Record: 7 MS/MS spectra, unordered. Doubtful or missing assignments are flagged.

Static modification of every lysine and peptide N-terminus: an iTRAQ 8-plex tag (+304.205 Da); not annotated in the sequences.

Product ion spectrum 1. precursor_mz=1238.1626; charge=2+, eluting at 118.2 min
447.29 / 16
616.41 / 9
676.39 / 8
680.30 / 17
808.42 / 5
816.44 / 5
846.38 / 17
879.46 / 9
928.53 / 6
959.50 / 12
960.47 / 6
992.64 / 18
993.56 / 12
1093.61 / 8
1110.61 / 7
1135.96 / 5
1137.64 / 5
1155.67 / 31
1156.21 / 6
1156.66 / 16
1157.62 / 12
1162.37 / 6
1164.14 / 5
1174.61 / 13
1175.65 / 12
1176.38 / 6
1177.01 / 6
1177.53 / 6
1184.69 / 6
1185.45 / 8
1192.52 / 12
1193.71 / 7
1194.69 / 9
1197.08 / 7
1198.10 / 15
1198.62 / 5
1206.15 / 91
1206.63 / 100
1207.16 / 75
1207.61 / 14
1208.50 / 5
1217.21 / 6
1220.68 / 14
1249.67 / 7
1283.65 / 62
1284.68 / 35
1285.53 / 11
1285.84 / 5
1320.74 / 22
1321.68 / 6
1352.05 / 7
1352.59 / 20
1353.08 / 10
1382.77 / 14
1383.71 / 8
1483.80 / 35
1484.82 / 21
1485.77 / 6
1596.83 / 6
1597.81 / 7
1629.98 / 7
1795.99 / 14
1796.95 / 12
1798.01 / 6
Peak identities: 447.29 is y5; 676.39 is y7; 846.38 is y9; 959.50 is y10; 1155.67 is y12; 1283.65 is y14; 1382.77 is y15; 1483.80 is y16; 1596.83 is y17; 1795.99 is y19; 680.30 is b3; 808.42 is b4; 879.46 is b5; 992.64 is b6; 1093.61 is b7; 1249.67 is b9; 1320.74 is b10; 1629.98 is b13; 1137.64 is y12-H2O; 1174.61 is b8-H2O; 960.47 is y10 isotope; 993.56 is b6 isotope; 1284.68 is y14 isotope; 1321.68 is b10 isotope; 1383.71 is y15 isotope; 1484.82 is y16 isotope; 1597.81 is y17 isotope; 1796.95 is y19 isotope
Rank 1: IM[Oxidation]DQAITVGAPVIGLNDSGGAR
Estimated probability: 0.99
Competing matches: none in contention
Molecular formula: C98[13C]7H179N30[15N]O35S
Intensity explained: 45%
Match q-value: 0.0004
Order not shown by the fragments: I1-D3, P11-V12, G14-L15, N16-D17, S18-R22

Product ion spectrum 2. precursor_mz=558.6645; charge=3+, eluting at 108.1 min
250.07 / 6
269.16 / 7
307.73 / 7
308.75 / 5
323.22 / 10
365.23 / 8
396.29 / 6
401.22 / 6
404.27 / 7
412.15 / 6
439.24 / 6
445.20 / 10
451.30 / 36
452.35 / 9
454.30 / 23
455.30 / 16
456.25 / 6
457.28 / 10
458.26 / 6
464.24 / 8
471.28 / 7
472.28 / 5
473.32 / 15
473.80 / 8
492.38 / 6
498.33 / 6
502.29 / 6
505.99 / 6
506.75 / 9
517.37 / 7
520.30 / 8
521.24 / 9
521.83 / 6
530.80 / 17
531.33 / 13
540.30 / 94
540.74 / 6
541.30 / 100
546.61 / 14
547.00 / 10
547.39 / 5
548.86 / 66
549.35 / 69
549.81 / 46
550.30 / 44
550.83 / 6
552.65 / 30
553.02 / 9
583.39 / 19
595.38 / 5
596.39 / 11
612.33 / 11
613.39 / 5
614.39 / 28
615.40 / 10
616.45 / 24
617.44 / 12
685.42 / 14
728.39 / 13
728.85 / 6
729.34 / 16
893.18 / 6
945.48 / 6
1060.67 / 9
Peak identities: 451.30 is y1; 614.39 is y2; 307.73 is y2(2+); 729.34 is y3; 404.27 is b1; 517.37 is b2; 616.45 is b3; 1060.67 is b7; 530.80 is b7(2+); 612.33 is b8(2+); 596.39 is y2-H2O; 473.32 is y5(2+) or b6(2+); 552.65 is p-H2O(3+); 452.35 is y1 isotope; 615.40 is y2 isotope; 617.44 is b3 isotope
Rank 1: VLVLDTDYK
Estimated probability: 0.99
Competing matches: none in contention
Molecular formula: C63[13C]14H128N16[15N]2O22
Intensity explained: 24%
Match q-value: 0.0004
Order not shown by the fragments: L4-T6

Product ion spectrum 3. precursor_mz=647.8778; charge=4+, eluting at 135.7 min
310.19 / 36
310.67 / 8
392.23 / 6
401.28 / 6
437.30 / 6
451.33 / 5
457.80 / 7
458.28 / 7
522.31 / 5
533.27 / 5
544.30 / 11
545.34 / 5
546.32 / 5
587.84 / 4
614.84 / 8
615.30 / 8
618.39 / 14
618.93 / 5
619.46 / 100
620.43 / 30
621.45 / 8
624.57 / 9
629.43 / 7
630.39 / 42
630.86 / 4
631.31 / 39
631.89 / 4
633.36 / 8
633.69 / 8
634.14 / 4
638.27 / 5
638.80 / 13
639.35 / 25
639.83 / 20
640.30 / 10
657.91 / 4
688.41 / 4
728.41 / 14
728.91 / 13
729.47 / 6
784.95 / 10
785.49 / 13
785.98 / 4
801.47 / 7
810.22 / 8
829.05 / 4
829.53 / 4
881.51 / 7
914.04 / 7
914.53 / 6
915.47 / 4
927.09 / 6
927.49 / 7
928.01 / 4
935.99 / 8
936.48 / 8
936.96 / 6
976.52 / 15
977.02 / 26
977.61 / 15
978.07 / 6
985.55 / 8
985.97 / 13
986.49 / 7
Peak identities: 451.33 is y1; 522.31 is y2; 619.46 is y3; 310.19 is y3(2+); 392.23 is b1; 688.41 is b4; 914.53 is b6; 728.41 is b10(2+); 784.95 is b11(2+); 936.48 is b14(2+); 985.97 is b15(2+); 976.52 is b15-H2O(2+); 620.43 is y3 isotope
Rank 1: SPAQILQWQVLSNTVPAK
Estimated probability: 0.90
Competing matches: none in contention
Molecular formula: C104[13C]14H194N30[15N]2O32
Intensity explained: 34%
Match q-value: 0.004
Order not shown by the fragments: P2-Q4, Q7-V10, S12-T14

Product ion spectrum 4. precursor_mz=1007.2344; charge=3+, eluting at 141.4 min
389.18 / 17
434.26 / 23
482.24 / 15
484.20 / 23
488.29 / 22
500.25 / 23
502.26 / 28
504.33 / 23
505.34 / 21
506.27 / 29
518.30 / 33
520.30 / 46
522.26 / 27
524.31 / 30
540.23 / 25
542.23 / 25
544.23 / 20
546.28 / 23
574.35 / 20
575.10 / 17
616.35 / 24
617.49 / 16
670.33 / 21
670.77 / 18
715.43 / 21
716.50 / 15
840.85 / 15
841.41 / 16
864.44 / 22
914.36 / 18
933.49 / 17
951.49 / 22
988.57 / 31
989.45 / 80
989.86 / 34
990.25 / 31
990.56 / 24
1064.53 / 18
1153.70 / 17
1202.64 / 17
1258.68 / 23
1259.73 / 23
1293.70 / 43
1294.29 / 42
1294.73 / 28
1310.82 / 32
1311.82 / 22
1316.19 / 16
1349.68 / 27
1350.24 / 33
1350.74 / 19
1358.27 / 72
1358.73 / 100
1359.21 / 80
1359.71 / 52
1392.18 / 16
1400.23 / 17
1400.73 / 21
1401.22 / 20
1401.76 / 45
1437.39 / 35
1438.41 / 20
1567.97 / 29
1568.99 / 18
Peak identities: 389.18 is y3; 502.26 is y4; 616.35 is y5; 715.43 is y6; 574.35 is y7(2+); 1310.82 is y8; 1567.97 is y11; 841.41 is y12(2+); 1258.68 is y20(2+); 1293.70 is y21(2+); 434.26 is b1; 864.44 is b6; 951.49 is b7; 1064.53 is b8; 1202.64 is b17(2+); 1259.73 is b18(2+); 1316.19 is b19(2+); 544.23 is b3-H2O; 933.49 is b7-H2O; 1311.82 is y8 isotope; 1568.99 is y11 isotope
Rank 1: EAGGNMSIQFLGTVYKVNILTR
Estimated probability: 0.99
Competing matches: none in contention
Molecular formula: C121[13C]14H223N35[15N]2O38S
Intensity explained: 26%
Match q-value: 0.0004
Order not shown by the fragments: G3-M6, Q9-F10, G12-V14, L20-R22

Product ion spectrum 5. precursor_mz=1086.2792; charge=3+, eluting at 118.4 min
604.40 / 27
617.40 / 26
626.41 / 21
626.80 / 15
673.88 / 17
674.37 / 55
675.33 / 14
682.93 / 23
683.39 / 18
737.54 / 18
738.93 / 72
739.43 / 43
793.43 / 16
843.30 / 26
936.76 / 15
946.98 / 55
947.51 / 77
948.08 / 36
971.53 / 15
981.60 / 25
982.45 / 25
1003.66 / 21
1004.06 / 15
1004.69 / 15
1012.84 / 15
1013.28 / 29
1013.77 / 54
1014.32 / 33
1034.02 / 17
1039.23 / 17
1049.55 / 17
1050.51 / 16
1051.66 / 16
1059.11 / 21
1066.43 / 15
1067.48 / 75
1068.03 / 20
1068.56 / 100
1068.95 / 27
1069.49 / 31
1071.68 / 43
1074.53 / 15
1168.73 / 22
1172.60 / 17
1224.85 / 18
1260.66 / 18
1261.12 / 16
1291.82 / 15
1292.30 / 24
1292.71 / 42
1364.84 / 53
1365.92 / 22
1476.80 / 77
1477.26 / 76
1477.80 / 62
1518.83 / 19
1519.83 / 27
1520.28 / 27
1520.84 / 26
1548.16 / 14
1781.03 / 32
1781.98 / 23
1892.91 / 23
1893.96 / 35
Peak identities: 674.37 is y6; 1476.80 is y11; 738.93 is y11(2+); 1892.91 is y15; 946.98 is y15(2+); 1003.66 is y16(2+); 1260.66 is y21(2+); 737.54 is b1; 626.41 is b6(2+); 1364.84 is b7; 682.93 is b7(2+); 1518.83 is b9; 1781.03 is b11; 1292.71 is b16(2+); 675.33 is y6 isotope; 1365.92 is b7 isotope; 1781.98 is b11 isotope
Rank 1: KAEVNTIPGFDGVVKDAEEAVR
Estimated probability: 0.90
Competing matches: none in contention
Molecular formula: C123[13C]21H238N37[15N]3O44
Intensity explained: 30%
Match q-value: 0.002
Order not shown by the fragments: A2-T6, P8-G9, F10-D11, G12-D16, A17-R22

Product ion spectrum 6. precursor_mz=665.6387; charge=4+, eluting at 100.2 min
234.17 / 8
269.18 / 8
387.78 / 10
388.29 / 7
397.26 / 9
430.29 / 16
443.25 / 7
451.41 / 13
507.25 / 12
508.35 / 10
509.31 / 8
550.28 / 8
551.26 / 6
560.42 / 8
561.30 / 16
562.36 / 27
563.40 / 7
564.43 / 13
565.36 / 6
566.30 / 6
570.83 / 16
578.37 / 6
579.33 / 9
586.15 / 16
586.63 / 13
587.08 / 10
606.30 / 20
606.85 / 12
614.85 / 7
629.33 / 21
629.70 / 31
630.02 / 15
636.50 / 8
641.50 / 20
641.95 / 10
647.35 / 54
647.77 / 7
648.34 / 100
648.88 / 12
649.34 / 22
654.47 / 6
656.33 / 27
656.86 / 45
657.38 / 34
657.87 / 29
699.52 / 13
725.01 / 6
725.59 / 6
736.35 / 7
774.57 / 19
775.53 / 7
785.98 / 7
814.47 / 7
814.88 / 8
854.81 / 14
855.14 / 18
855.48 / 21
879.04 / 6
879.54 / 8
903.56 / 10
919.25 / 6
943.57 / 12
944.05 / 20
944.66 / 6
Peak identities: 451.41 is y1; 564.43 is y2; 774.57 is y4; 387.78 is y4(2+); 903.56 is y5; 725.01 is y7(2+); 570.83 is b8(2+); 606.30 is b9(2+); 879.04 is b11(2+); 943.57 is b12(2+); 736.35 is b4-H2O; 565.36 is y2 isotope; 775.53 is y4 isotope
Rank 1: QFSSADEAALKEPIIK
Estimated probability: 0.90
Competing matches: none in contention
Molecular formula: C99[13C]21H199N28[15N]3O35
Intensity explained: 15%
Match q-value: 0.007
Order not shown by the fragments: Q1-A8, L10-K11, P13-I14

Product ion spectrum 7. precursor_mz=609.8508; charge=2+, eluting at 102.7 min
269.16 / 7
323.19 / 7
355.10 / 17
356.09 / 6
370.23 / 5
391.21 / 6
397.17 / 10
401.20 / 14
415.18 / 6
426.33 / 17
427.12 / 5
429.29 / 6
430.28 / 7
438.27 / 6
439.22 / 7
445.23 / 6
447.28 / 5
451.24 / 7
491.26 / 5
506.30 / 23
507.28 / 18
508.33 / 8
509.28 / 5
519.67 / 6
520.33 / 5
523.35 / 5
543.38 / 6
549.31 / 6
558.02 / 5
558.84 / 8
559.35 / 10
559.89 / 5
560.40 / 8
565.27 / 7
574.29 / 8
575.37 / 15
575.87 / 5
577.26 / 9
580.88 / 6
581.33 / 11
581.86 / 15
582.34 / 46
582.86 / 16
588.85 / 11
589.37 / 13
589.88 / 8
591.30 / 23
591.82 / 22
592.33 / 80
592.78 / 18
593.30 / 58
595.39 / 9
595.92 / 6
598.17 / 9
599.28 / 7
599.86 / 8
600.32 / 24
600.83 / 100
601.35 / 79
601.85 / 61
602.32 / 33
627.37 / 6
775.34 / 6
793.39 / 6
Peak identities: no assignments
Rank 1: no peptide assigned

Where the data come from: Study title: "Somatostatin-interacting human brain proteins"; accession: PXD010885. Derived from Homo sapiens. Affinity capture interactome study identifying human brain proteins that bind somatostatin. Biotinylated SST28, SST14 and a truncated control peptide (SST14Δ7–10) were used as baits on streptavidin beads with frontal lobe extracts from three non-dementia brains; eluates were iTRAQ 8-plex labelled and pooled for relative quantitation. Proteins were proteolysed with trypsin. Mass spectrometer: Orbitrap Fusion ETD. Fragmentation method: CID. Fragment masses are of low resolution, good to about 0.5 m/z.